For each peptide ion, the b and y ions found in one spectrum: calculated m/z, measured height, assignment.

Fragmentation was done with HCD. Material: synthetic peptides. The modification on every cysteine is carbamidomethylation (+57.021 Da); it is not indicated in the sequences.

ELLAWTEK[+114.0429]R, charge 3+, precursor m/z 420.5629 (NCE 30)
175.119 90 "y1"
243.134 100 "b2"
324.177 90 "y4(2+)"
356.218 20 "b3"
417.217 80 "y5(2+)"
417.257 170 "y2"
427.255 20 "b4"
452.735 40 "y6(2+)"
546.299 350 "y3"
647.347 999 "y4"
833.426 240 "y5"
904.464 120 "y6"

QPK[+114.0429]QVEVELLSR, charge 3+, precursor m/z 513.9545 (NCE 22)
175.119 40 "y1"
188.121 10 "y3(2+)"
244.663 40 "y4(2+)"
262.151 280 "y2"
309.184 50 "y5(2+)"
348.195 20 "b5(2+)"
358.719 270 "y6(2+)"
375.235 569 "y3"
412.717 110 "b6(2+)"
423.240 50 "y7(2+)"
462.251 80 "b7(2+)"
468.257 40 "b3"
472.774 50 "y8(2+)"
488.319 729 "y4"
526.772 90 "b8(2+)"
583.314 70 "b9(2+)"
596.315 10 "b4"
617.362 999 "y5"
639.856 20 "b10(2+)"
657.872 20 "y10(2+)"
695.383 30 "b5"
706.399 30 "y11(2+)"
716.430 699 "y6"
824.426 60 "b6"
845.473 230 "y7"
923.495 20 "b7"
944.541 40 "y8"
1052.537 10 "b8"

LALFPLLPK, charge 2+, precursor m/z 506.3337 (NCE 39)
147.113 110 "y1"
185.128 729 "b2"
244.166 999 "y2"
284.197 120 "y5(2+)"
298.213 130 "b3"
357.250 210 "y3"
357.731 20 "y6(2+)"
470.334 40 "y4"
542.334 60 "b5"
567.386 549 "y5"
655.418 40 "b6"
714.455 170 "y6"
827.539 100 "y7"
898.576 60 "y8"

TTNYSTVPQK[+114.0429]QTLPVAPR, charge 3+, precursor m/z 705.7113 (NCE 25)
203.103 140 "b2"
270.169 110 "y5(2+)"
272.172 90 "y2"
317.146 90 "b3"
343.209 70 "y3"
442.277 20 "y4"
480.209 90 "b4"
539.330 869 "y5"
562.333 50 "y9(2+)"
567.241 30 "b5"
652.414 130 "y6"
674.888 999 "y11(2+)"
724.423 90 "y12(2+)"
753.462 170 "y7"
767.357 60 "b7"
774.946 50 "y13(2+)"
818.462 190 "y14(2+)"
881.520 100 "y8"
899.994 110 "y15(2+)"
957.016 110 "y16(2+)"
1123.658 30 "y9"
1348.770 130 "y11"

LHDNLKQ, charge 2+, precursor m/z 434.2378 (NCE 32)
147.076 999 "y1"
251.150 450 "b2"
275.171 180 "y2"
366.177 300 "b3"
377.696 210 "y6(2+)"
480.220 140 "b4"
593.304 240 "b5"
617.325 120 "y5"

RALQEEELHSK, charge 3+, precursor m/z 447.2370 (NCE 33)
147.113 180 "y1"
186.106 40 "y3(2+)"
228.146 380 "b2"
234.145 310 "y2"
235.148 100 "b4(2+)"
242.648 40 "y4(2+)"
299.669 10 "b5(2+)"
307.169 30 "y5(2+)"
341.230 999 "b3"
371.204 420 "y3"
371.690 20 "y6(2+)"
469.288 669 "b4"
484.288 240 "y4"
597.299 30 "b10(2+)"
598.331 400 "b5"
613.330 320 "y5"
727.373 100 "b6"
742.373 220 "y6"
856.416 100 "b7"
871.416 140 "y7"
969.500 50 "b8"

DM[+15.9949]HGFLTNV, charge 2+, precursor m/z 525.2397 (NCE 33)
118.086 280 "y1"
232.129 420 "y2"
263.070 40 "b2"
333.177 80 "y3"
359.155 50 "b6(2+)"
400.129 190 "b3"
409.679 70 "b7(2+)"
457.150 330 "b4"
604.218 999 "b5"
717.302 639 "b6"
818.350 170 "b7"
932.393 140 "b8"

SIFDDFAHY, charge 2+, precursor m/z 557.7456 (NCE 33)
182.081 30 "y1"
201.123 330 "b2"
319.140 699 "y2"
348.192 20 "b3"
390.177 160 "y3"
457.688 30 "y7(2+)"
537.246 120 "y4"
652.273 270 "y5"
767.299 390 "y6"
914.368 999 "y7"